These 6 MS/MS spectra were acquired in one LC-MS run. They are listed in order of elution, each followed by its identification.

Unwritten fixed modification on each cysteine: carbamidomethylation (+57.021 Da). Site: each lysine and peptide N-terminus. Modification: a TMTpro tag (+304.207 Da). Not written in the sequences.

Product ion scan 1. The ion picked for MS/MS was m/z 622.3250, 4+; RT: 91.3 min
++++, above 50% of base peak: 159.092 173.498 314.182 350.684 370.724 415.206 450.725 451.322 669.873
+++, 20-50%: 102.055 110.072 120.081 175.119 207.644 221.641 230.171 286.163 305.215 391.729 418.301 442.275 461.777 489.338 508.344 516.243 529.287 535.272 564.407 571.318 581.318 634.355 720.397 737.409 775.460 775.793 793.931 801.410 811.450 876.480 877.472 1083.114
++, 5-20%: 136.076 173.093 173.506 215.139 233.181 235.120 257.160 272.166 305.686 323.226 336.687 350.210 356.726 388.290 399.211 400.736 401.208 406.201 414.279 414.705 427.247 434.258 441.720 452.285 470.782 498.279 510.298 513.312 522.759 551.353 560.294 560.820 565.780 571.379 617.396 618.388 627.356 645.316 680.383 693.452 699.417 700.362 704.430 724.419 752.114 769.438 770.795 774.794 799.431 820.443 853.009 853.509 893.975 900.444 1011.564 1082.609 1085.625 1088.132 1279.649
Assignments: 175.119 is y1 +R, 516.243 is y4 +PED, 510.298 is y6^2 +AK, 560.820 is y7^2 +T, 634.355 is y8^2 +F, 669.873 is y9^2 +A, 720.397 is y10^2 +T, 793.931 is y11^2 +F, 893.975 is y13^2 +EA, 442.275 is b1 +H, 221.641 is b1^2, 571.318 is b2 +E, 286.163 is b2^2, 700.362 is b3 +E, 350.684 is b3^2, 415.206 is b4^2 +E, 900.444 is b5 +A, 450.725 is b5^2, 820.443 is y12-H2O^2, 406.201 is b4-H2O^2, 441.720 is b5-H2O^2, 565.780 is b7-H2O^2, 414.279 is a1, 102.055 is immonium E, 110.072 is immonium H, 120.081 is immonium F, 305.215 is whole tag
Top candidate: HEEEAFTAFTAKPEDR
Probability: 0.99

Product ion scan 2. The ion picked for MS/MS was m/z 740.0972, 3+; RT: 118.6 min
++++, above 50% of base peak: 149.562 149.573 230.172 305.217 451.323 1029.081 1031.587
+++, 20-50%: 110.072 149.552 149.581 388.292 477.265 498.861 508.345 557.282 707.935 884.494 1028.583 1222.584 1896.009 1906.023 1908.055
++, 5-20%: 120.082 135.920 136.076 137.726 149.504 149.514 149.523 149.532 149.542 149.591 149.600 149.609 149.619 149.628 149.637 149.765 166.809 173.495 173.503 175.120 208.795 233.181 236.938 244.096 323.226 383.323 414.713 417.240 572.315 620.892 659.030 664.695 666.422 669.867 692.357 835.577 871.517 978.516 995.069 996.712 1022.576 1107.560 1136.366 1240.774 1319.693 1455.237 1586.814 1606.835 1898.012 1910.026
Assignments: 451.323 is y1 +K, 996.712 is y3 +LK, 498.861 is y3^2, 1240.774 is y5 +ED, 620.892 is y5^2, 871.517 is y10^2, 477.265 is b2 +GD, 978.516 is b7, 1107.560 is b8 +E, 1222.584 is b9 +D, 884.494 is b11^2 +LK, 305.217 is whole tag
Top candidate: GDASTLEEDLKK
Probability: 0.90

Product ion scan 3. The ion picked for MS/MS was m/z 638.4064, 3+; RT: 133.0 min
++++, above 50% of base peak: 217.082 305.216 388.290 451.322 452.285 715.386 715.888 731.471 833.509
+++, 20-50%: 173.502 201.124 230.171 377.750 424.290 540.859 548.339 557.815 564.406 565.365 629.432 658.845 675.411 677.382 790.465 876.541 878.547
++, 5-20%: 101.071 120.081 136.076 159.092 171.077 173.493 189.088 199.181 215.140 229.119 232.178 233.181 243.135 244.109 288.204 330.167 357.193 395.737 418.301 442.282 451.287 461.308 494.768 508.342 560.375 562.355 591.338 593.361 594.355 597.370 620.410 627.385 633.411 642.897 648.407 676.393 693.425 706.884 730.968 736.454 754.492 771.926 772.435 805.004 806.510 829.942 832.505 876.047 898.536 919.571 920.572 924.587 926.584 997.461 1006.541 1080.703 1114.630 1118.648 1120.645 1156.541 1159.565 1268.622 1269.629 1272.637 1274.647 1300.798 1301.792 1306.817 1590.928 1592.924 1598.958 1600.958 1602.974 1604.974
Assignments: 451.322 is y1 +K, 564.406 is y2 +L, 736.454 is y4 +GD, 833.509 is y5 +P, 633.411 is y6^2 +K, 731.471 is y8^2 +PV, 452.285 is b1 +F, 648.407 is b3 +PV, 1080.703 is b4 +K, 540.859 is b4^2, 675.411 is b7^2 +PGD, 424.290 is a1, 620.410 is a3, 629.432 is int(PVK), 898.536 is int(PVKPGD), 120.081 is immonium F, 305.216 is whole tag
Top candidate: FPVKPGDLK
Probability: 0.99

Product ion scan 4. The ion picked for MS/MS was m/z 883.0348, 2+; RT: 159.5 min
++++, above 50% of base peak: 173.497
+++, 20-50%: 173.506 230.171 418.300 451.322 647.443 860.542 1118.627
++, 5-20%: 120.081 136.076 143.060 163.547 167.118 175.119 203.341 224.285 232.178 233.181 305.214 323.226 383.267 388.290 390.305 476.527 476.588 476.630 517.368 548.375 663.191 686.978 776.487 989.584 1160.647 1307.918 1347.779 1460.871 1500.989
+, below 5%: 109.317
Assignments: 451.322 is y1 +K, 647.443 is y3 +PV, 776.487 is y4 +E, 1347.779 is y9, 418.300 is b1 +I, 517.368 is b2 +V, 860.542 is b5 +TLE, 989.584 is b6 +E, 1118.627 is b7 +E, 390.305 is a1, 305.214 is whole tag
Top candidate: IVTLEEEPVK
Probability: 0.99

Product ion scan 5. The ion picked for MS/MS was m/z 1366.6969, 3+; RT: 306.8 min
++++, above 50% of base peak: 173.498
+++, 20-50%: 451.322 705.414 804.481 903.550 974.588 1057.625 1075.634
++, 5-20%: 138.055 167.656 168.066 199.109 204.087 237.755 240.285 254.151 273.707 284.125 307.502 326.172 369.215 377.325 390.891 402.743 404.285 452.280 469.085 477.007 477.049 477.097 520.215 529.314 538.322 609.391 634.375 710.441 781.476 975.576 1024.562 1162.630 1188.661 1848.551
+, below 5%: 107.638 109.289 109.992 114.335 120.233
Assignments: 451.322 is y1 +K, 609.391 is y3 +GT, 710.441 is y4 +T, 781.476 is y5 +A, 1024.562 is y7 +NE, 404.285 is b1 +V, 634.375 is b3 +TE, 705.414 is b4 +A, 804.481 is b5 +V, 903.550 is b6 +V, 974.588 is b7 +A, 1075.634 is b8 +T, 1057.625 is b8-H2O, 1188.661 is b9-H2O, 199.109 is int(TP), 284.125 is int(PEG), 326.172 is int(PDL), 369.215 is int(GLTP)
Top candidate: VTEAVVATMPEGLTPDLVQEACESELNEATGTK
Probability: 0.90

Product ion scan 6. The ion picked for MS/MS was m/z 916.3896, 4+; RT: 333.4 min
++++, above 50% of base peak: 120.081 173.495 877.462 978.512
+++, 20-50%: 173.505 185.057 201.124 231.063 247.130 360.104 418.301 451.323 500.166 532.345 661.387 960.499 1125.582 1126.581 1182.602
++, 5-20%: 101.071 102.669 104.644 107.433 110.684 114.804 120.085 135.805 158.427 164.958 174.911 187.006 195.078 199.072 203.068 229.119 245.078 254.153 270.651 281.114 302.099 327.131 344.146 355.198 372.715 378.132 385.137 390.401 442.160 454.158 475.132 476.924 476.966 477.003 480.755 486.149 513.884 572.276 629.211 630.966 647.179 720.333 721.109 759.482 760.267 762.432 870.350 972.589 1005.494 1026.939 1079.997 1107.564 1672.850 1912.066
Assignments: 247.130 is y2 +DI, 418.301 is b1 +I, 532.345 is b2 +N, 661.387 is b3 +E, 762.432 is b4 +T, 877.462 is b5 +D, 978.512 is b6 +T, 1125.582 is b7 +F, 1182.602 is b8 +G, 229.119 is y2-H2O, 344.146 is y3-H2O, 960.499 is b6-H2O, 1107.564 is b7-H2O, 327.131 is int(GPGD), 360.104 is int(DDE), 378.132 is int(FDD), 385.137 is int(PGDD), 475.132 is int(DDDE), 500.166 is int(PGDDD), 629.211 is int(PGDDDE), 101.071 is immonium Q, 120.081 is immonium F, 1126.581 is b7 M+1
Top candidate: INETDTFGPGDDDEIQFDDIGDDDEDIDDI
Probability: 0.90

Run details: Biological source: Mus musculus. Digest: trypsin. Instrument and fragmentation method: Orbitrap Fusion, HCD.